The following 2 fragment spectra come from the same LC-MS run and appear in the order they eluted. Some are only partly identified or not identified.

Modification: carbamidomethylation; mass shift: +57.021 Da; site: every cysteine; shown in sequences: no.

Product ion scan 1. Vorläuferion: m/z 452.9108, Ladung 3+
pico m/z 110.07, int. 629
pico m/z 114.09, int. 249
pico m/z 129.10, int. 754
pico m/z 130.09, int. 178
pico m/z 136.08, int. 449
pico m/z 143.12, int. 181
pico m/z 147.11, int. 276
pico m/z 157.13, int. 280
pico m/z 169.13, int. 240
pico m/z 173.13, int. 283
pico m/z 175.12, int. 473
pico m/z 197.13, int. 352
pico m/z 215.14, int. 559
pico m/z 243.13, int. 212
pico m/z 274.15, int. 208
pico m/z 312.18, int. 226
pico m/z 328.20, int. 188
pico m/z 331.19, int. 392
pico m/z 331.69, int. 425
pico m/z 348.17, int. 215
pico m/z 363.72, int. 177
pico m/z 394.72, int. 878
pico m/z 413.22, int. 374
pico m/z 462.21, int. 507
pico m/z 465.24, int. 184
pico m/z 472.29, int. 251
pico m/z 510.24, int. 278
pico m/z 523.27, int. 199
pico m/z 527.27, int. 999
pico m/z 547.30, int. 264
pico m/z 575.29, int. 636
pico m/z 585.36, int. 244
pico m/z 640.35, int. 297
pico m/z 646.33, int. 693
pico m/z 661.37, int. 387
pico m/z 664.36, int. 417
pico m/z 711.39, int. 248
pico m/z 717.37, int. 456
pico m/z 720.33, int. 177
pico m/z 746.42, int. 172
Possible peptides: {"IN(-17.03)HNIAALNTHR": 0.60, "INHN(-17.03)IAALNTHR": 0.15}
The site of the modification is ambiguous.
Labelled peaks (top candidate):
ion	m/z
H immonium	110.07
y1	175.12
y2	312.18
b3	348.17
y3	413.22
b4	462.21
y4-NH3	510.24
y4	527.27
a5	547.30
b5	575.29
y5	640.35
b6	646.33
y6	711.39
b7	717.37

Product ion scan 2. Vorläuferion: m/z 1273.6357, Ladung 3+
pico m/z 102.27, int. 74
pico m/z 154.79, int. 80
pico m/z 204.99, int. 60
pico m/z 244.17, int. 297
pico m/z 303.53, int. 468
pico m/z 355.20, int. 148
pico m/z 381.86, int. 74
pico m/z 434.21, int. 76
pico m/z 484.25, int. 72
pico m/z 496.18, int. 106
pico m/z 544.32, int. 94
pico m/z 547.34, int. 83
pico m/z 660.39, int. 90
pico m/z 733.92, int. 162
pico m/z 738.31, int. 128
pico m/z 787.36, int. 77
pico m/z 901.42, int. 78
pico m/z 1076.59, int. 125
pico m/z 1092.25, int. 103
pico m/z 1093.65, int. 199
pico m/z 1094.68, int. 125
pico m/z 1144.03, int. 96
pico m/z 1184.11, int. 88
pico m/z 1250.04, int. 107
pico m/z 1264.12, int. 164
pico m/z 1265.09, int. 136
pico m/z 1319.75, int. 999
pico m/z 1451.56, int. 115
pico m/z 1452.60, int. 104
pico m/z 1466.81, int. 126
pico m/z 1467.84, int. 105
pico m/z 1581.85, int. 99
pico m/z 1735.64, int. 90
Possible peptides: {"DTTTGDTLCDEKNPVILESM(+15.99)NFPEPVIQLAVEPK selected as M+2": 0.30, "DTTTGDTLCDEKNPVILESM(+15.99)N(+0.98)FPEPVIQLAVEPK selected as M+1": 0.20, "DTTTGDTLCDEKN(+0.98)PVILESM(+15.99)NFPEPVIQLAVEPK selected as M+1": 0.10}
A deamidated peptide is hard to tell from a heavier isotope of the unmodified one.
Labelled peaks (top candidate):
ion	m/z
y2	244.17
y3-H2O	355.20
y10 2+	547.34
y12 2+	660.39
y13 2+	733.92
b8-H2O	787.36
y19-H2O 2+	1076.59
y10	1093.65
y12	1319.75
y13	1466.81

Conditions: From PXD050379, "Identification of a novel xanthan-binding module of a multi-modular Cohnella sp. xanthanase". Origin (species): Cohnella sp. The sample: strain: 56 VKM B-36720; genome: JAZDQE000000000; material: culture supernatant (secretome); extract: in-gel tryptic digest. Proteins were proteolysed with trypsin. The instrument in this experiment was Q Exactive HF; ions were fragmented by HCD.